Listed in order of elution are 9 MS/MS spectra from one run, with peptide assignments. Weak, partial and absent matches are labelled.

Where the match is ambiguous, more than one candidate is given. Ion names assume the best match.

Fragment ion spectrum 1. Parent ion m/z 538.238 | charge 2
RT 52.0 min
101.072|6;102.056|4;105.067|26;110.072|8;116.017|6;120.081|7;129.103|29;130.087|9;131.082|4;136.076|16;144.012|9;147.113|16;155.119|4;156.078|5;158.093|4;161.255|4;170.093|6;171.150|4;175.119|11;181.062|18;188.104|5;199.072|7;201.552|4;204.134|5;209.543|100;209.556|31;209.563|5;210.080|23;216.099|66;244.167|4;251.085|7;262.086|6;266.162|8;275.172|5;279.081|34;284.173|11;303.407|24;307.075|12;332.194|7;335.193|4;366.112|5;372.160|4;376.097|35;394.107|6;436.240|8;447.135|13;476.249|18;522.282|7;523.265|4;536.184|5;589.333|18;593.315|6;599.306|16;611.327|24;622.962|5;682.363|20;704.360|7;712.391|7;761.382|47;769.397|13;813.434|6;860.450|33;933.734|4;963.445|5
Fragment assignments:
147.11 y(1) +K
284.17 y(2) +H
611.33 y(5) +AQQ
682.36 y(6) +A
769.40 y(7) +S
307.08 b(2) +C(pyrocam)Y
394.11 b(3) +S
536.18 b(5) +AA
129.10 y(1)-H2O
130.09 y(1)-NH3
266.16 y(2)-H2O
522.28 y(4)-H2O
523.27 y(4)-NH3
376.10 b(3)-H2O
447.14 b(4)-H2O
116.02 a(1)
279.08 a(2)
366.11 a(3)
101.07 imm(Q)
110.07 imm(H)
136.08 imm(Y)
Proposed sequence: C(pyrocam)YSAAQQHK, more likely than not, 75%

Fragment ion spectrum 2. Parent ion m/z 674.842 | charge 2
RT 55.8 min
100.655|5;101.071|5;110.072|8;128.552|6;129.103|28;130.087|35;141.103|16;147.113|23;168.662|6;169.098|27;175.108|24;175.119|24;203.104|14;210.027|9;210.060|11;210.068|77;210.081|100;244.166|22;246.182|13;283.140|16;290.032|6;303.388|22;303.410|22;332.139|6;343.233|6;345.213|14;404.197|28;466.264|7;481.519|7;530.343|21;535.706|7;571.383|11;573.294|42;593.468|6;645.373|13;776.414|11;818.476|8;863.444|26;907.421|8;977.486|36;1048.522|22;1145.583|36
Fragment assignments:
175.12 y(1) +R
530.34 y(4) +LNK
645.37 y(5) +D
776.41 y(6) +M
863.44 y(7) +S
977.49 y(8) +N
1048.52 y(9) +A
1145.58 y(10) +P
573.29 y(10)++
203.10 b(2) +TT
175.11 a(2)
283.14 internal-PAN
Proposed sequence: TTPANSMDLNKR selected as M+1, almost certain, 99%
Modified residues: none; Chemical formula: C54H94N18O20S; Share of listed intensity explained: 34%; Bond coverage: 8 of 11

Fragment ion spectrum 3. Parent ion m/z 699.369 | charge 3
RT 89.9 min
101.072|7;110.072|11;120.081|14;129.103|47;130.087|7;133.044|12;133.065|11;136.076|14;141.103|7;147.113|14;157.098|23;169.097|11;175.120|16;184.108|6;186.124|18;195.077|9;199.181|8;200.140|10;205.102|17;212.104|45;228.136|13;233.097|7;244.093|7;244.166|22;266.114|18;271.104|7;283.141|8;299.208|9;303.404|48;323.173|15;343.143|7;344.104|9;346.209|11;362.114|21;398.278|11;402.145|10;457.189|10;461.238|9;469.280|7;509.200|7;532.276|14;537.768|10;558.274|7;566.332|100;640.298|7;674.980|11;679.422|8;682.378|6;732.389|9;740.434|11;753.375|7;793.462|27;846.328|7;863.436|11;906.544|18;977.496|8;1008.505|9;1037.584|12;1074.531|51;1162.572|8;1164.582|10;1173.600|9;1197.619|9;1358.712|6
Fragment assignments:
147.11 y(1) +K
346.21 y(3) +AQ
461.24 y(4) +D
532.28 y(5) +A
732.39 y(7) +TV
863.44 y(8) +M
1074.53 y(10) +PN
537.77 y(10)++
1173.60 y(11) +V
1358.71 y(13) +GK
212.10 b(2) +NP
283.14 b(3) +A
129.10 y(1)-H2O
130.09 y(1)-NH3
195.08 b(2)-NH3
266.11 b(3)-NH3
509.20 b(6)-NH3
184.11 a(2)
228.14 internal-GAV
244.09 internal-AN(deam)G
299.21 internal-IGK
343.14 internal-PNM
398.28 internal-VIGK
101.07 imm(Q)
Proposed sequence: NPAN(deam)GAVIGKVPNMTVADAQK, highly likely, 90%
Modified residues: deamidation on N4; Chemical formula: C89H150N26O30S; Share of listed intensity explained: 37%; Bond coverage: 11 of 20

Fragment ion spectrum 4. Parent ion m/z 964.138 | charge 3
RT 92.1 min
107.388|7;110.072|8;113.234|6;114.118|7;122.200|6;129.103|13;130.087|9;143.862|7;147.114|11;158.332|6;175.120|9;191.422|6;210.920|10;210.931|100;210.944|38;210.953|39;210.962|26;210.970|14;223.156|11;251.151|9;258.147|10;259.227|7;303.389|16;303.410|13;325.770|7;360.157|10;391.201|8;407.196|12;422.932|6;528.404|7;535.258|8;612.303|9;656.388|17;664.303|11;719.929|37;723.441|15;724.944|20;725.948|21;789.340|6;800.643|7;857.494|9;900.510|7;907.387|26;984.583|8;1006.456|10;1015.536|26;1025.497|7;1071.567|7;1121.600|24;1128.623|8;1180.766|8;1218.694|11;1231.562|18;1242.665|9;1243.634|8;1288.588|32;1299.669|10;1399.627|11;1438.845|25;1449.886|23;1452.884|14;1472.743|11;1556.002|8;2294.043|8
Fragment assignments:
147.11 y(1) +K
407.20 y(3) +ME
535.26 y(4) +Q
664.30 y(5) +E
907.39 y(7) +NE
1006.46 y(8) +V
1231.56 y(10) +PQ
1288.59 y(11) +G
656.39 b(6)
900.51 b(8) +PF
1015.54 b(9) +D
1128.62 b(10) +L
1242.67 b(11) +N
1472.74 b(13) +TE
129.10 y(1)-H2O
130.09 y(1)-NH3
258.15 y(2)-H2O
1399.63 y(12)-NH3
360.16 internal-PFD
Proposed sequence: KRTVGNPFDLNTEQGPQVNEEQMEK selected as M+2, highly likely, 95%
Modified residues: none; Chemical formula: C121H194N36O44S; Share of listed intensity explained: 28%; Bond coverage: 14 of 24

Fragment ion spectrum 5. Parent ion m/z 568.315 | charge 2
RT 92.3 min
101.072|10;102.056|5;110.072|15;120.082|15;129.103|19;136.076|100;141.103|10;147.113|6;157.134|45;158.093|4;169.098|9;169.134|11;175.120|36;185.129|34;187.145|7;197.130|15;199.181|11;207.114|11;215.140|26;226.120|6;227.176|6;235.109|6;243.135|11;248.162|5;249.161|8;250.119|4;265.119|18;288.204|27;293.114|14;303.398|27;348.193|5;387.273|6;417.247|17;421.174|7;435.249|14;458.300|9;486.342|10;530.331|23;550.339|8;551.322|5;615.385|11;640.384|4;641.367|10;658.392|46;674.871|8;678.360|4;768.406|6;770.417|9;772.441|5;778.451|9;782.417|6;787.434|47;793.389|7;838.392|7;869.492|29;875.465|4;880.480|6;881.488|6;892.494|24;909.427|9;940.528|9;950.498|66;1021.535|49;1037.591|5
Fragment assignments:
175.12 y(1) +R
288.20 y(2) +L
417.25 y(3) +E
530.33 y(4) +I
658.39 y(5) +Q
787.43 y(6) +E
950.50 y(7) +Y
1021.54 y(8) +A
185.13 b(2) +IA
348.19 b(3) +Y
158.09 y(1)-NH3
640.38 y(5)-H2O
641.37 y(5)-NH3
157.13 a(2)
207.11 internal-AY-CO
215.14 internal-IE-CO
235.11 internal-AY
243.14 internal-IE
265.12 internal-YE-CO
293.11 internal-YE
421.17 internal-YEQ
101.07 imm(Q)
102.06 imm(E)
136.08 imm(Y)
Proposed sequence: IAYEQIELR selected as M+1, almost certain, 99%
Modified residues: none; Chemical formula: C51H83N13O16; Share of listed intensity explained: 61%; Bond coverage: 8 of 8

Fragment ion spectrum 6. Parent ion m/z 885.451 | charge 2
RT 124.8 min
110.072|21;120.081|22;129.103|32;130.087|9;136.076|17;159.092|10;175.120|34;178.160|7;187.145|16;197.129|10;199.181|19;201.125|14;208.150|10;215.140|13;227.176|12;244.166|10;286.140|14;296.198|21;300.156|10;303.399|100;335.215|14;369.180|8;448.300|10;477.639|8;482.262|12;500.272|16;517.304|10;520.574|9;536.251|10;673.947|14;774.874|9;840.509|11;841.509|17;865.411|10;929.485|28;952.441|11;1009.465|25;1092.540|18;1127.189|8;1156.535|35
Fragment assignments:
536.25 y(4)
865.41 y(7) +SEI
952.44 y(8) +S
1009.47 y(9) +G
1156.54 y(10) +F
215.14 b(2) +LT
500.27 b(5) +VAD
129.10 y(1)-H2O
130.09 y(1)-NH3
1092.54 y(10)-CH4SO
197.13 b(2)-H2O
296.20 b(3)-H2O
482.26 b(5)-H2O
187.15 a(2)
286.14 internal-VAD
300.16 internal-ADI
120.08 imm(F)
Proposed sequence: LTVADIFGSSEINQM(ox)K selected as M+1, highly likely, 90%
Modified residues: oxidation on M15; Chemical formula: C76H125N19O27S; Share of listed intensity explained: 42%; Bond coverage: 7 of 15

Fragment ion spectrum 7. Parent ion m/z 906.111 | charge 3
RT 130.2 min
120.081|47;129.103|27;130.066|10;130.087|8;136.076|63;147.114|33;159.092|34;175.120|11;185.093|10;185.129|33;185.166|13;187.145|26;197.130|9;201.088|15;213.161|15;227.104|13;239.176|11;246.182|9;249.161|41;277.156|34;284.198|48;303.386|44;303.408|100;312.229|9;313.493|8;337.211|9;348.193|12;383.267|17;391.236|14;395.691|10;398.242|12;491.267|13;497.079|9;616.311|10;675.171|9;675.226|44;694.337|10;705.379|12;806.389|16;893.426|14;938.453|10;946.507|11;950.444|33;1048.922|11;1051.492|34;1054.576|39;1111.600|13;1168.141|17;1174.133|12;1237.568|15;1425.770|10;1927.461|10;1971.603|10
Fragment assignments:
147.11 y(1) +K
246.18 y(2) +V
491.27 y(4) +NM
806.39 y(6) +WE
893.43 y(7) +S
950.44 y(8) +G
1051.49 y(9) +T
1237.57 y(10) +W
277.16 b(2) +YL
348.19 b(3) +A
946.51 b(8)
129.10 y(1)-H2O
130.09 y(1)-NH3
249.16 a(2)
120.08 imm(F)
136.08 imm(Y)
159.09 imm(W)
Proposed sequence: YLAEVQKNPEFGTWTGSWENMVK selected as M+2, almost certain, 99%
Modified residues: none; Chemical formula: C124H180N30O37S; Share of listed intensity explained: 40%; Bond coverage: 11 of 22

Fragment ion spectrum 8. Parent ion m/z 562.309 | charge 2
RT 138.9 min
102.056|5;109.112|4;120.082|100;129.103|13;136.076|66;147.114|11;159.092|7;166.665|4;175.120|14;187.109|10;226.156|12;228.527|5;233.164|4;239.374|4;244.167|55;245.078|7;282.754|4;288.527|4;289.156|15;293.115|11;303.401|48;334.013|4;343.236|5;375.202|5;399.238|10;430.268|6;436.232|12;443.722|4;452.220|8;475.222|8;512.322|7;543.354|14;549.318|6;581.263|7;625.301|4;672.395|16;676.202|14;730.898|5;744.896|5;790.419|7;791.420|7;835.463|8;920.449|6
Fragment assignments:
147.11 y(1) +K
244.17 y(2) +P
343.24 y(3) +V
430.27 y(4) +S
543.35 y(5) +L
672.40 y(6) +E
835.46 y(7) +Y
289.16 b(2) +(fo)-LF
452.22 b(3) +Y
581.26 b(4) +E
129.10 y(1)-H2O
226.16 y(2)-H2O
187.11 internal-SV
293.12 internal-YE
102.06 imm(E)
120.08 imm(F)
136.08 imm(Y)
Proposed sequence: (fo)-LFYELSVPK, highly likely, 90%
Modified residues: formylation on the N-terminus; Chemical formula: C55H82N10O15; Share of listed intensity explained: 63%; Bond coverage: 7 of 8

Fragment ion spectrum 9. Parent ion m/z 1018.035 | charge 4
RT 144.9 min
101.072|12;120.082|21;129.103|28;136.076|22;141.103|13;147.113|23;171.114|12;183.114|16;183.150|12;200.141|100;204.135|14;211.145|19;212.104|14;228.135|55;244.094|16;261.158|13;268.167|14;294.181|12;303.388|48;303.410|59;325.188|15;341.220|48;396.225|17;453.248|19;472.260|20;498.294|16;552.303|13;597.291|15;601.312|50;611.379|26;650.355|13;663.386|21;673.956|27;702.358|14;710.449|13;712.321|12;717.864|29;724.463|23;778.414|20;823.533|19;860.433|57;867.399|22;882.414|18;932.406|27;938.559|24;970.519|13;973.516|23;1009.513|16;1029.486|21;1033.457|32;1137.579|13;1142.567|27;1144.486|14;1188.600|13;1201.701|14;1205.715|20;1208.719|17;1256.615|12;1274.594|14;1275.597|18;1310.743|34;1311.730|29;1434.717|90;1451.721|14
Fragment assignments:
147.11 y(1) +K
204.14 y(2) +G
597.29 y(5) +YTE
712.32 y(6) +D
932.41 y(8) +GY
1033.46 y(9) +T
1274.59 y(11) +LQ
1009.51 y(27)+++
1142.57 y(31)+++
228.14 b(2) +NI
341.22 b(3) +L
472.26 b(4) +M
1310.74 b(12)
129.10 y(1)-H2O
1144.49 y(10)-NH3
200.14 a(2)
101.07 imm(Q)
120.08 imm(F)
136.08 imm(Y)
1275.60 y(11) 13C
Proposed sequence: NILMVANEVGRLPPTFLDASKIANEVLQTGYDYTEGK selected as M+2, more likely than not, 80%

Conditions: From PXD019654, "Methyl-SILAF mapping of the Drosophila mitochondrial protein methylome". Source species: Drosophila melanogaster. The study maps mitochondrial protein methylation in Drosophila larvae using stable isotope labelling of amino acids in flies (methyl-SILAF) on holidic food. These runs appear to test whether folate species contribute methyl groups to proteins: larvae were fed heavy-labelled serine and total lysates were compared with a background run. Digestion was done with trypsin. The experiment used HCD for fragmentation.